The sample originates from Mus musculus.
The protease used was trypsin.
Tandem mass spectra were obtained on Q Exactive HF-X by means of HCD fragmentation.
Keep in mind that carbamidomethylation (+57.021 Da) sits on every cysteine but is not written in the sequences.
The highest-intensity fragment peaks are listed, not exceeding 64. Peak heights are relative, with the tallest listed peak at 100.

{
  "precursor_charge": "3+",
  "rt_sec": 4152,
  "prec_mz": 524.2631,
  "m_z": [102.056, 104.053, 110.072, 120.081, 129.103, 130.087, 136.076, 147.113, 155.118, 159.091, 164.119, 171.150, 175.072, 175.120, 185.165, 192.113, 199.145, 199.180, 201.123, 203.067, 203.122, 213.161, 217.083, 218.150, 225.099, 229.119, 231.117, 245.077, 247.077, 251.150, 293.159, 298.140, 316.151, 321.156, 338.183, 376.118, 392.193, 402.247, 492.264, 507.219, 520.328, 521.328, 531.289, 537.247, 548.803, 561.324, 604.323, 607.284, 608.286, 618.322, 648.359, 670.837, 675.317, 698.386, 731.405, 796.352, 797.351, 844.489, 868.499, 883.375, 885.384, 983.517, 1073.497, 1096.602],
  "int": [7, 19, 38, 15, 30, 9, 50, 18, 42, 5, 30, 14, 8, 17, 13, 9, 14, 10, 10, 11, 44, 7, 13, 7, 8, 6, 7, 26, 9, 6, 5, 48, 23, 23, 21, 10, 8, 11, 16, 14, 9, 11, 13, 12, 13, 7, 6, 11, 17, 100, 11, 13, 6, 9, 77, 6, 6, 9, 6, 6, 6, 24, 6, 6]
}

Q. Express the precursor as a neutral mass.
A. It comes to 1569.767 Da, via (m/z − 1.00728) × 3.

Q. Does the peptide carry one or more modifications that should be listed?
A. Yes. Present: deamidation on N6.

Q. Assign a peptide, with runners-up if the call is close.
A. VMDELN(deam)GLHTELAK [99%]

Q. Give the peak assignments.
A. {"imm. E": 102.056, "imm. M": 104.053, "imm. H": 110.072, "y1-H2O": 129.103, "y1-NH3": 130.087, "y1": 147.113, "y2-NH3": 201.123, "a2": 203.122, "y2": 218.150, "b2": 231.117, "internal-MDE": 376.118, "y9^2": 492.264, "y10^2": 548.803, "y5": 561.324, "y11-H2O^2": 604.323, "y12^2": 670.837, "y6": 698.386, "y8": 868.499, "y9": 983.517, "y10": 1096.602}

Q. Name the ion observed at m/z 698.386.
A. m/z: 698.386 | Ion: y6 | Description: the last 6 residues (HTELAK), charge 1+

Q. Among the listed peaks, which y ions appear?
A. y1, y2, y5, y6, y8, y9, y10 and y12.

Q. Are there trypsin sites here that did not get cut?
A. Missed sites: 0.